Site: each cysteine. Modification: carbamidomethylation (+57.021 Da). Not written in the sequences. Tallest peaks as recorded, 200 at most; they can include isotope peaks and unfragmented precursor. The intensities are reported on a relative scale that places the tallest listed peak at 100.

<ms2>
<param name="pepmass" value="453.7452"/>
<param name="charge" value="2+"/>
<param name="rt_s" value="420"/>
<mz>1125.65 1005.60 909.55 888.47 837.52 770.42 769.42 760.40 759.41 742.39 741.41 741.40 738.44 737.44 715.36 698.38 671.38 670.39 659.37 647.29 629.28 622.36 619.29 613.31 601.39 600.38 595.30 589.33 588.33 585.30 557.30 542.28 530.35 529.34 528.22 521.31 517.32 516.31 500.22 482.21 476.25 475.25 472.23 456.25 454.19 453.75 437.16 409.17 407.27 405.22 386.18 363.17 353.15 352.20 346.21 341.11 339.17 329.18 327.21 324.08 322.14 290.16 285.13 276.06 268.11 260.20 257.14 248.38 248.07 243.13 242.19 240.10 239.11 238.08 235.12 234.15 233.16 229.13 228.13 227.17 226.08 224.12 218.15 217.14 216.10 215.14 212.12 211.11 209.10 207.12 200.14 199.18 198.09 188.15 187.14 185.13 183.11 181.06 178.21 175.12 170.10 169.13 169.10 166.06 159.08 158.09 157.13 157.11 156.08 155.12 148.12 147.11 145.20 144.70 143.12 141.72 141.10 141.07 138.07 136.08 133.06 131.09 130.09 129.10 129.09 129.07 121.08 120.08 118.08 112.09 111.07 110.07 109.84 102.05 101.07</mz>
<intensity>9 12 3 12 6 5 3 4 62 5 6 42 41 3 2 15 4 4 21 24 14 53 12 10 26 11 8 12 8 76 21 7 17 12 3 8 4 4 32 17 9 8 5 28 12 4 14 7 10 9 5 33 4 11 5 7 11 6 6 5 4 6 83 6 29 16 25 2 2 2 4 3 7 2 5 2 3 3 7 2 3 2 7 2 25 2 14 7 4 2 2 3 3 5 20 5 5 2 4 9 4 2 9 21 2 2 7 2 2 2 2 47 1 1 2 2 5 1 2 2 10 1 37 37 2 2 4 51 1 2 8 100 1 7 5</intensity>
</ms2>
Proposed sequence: FHTNFLK (confidence 0.99)
Chemical formula: C44H63N11O10 | Calculated monoisotopic mass: 905.4759 Da | Matched intensity: 50% | Bonds covered: 6 of 6 | Neutral mass: 905.476 Da | Residues the ladder does not order: none
Explained peaks: imm H = 110.07, imm H isotope = 111.07, imm F = 120.08, imm F isotope = 121.08, y1-H2O = 129.10, y1-NH3 = 130.09, y1-NH3 isotope = 131.09, y1 = 147.11, y1 isotope = 148.12, int TN-H2O = 198.09, int TN = 216.10, int HT = 239.11, y2-H2O = 242.19, a2 = 257.14, y2 = 260.20, b2 = 285.13, int HTN = 353.15, int TNF = 363.17, b3 = 386.18, y3 = 407.27, precursor^2 = 453.75, a4 = 472.23, b4-H2O = 482.21, b4 = 500.22, y4 = 521.31, a5 = 619.29, y5 = 622.36, b5-H2O = 629.28, b5 = 647.29, y6-H2O = 741.40, y6-NH3 = 742.39, y6 = 759.41

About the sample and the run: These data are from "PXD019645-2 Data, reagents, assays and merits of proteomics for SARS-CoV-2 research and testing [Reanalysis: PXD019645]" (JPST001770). Digestion of the proteins employed trypsin. For these measurements the instrument was Orbitrap Fusion Lumos.